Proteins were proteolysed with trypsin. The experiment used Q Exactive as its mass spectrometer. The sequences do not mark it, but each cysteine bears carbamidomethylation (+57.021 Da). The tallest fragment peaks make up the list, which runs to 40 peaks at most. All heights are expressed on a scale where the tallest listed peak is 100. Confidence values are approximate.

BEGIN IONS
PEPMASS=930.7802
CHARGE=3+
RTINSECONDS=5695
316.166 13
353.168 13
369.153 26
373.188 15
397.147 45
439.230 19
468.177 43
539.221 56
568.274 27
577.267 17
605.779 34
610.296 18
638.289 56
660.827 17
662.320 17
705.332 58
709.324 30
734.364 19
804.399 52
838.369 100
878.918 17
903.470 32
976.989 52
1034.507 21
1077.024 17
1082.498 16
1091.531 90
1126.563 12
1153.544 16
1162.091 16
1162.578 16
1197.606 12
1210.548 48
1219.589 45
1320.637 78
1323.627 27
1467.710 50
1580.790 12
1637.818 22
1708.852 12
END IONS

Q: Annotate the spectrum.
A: [(439.23, "y3"), (568.27, "y4"), (705.33, "y5"), (353.17, "y5++"), (804.40, "y6"), (903.47, "y7"), (1034.51, "y8"), (1091.53, "y9"), (1219.59, "y10"), (610.30, "y10++"), (1320.64, "y11"), (660.83, "y11++"), (1467.71, "y12"), (734.36, "y12++"), (1580.79, "y13"), (1637.82, "y14"), (1708.85, "y15"), (976.99, "y17++"), (1077.02, "y19++"), (1126.56, "y20++"), (1162.09, "y21++"), (1197.61, "y22++"), (397.15, "b4"), (539.22, "b6"), (638.29, "b7"), (709.32, "b8"), (838.37, "b9"), (1082.50, "b11"), (577.27, "b12++"), (1210.55, "b13"), (605.78, "b13++"), (1323.63, "b14"), (662.32, "b14++"), (878.92, "b18++"), (369.15, "a4"), (316.17, "int PFA"), (373.19, "int PFAG")]

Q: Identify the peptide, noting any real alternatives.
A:
- DSGHAAVAEPFAGLFTQGMVVHETYR | 0.99

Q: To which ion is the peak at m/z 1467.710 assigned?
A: That's y12 at m/z 1467.710, in other words the last 12 residues (FTQGMVVHETYR), charge 1+.

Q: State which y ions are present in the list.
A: y3, y4, y5, y6, y7, y8, y9, y10, y11, y12, y13, y14, y15, y17, y19, y20, y21 and y22.

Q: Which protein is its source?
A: Leucine--tRNA ligase (leuS, A0ABX6EFR1, Methylocystis rosea), residues 568 to 593.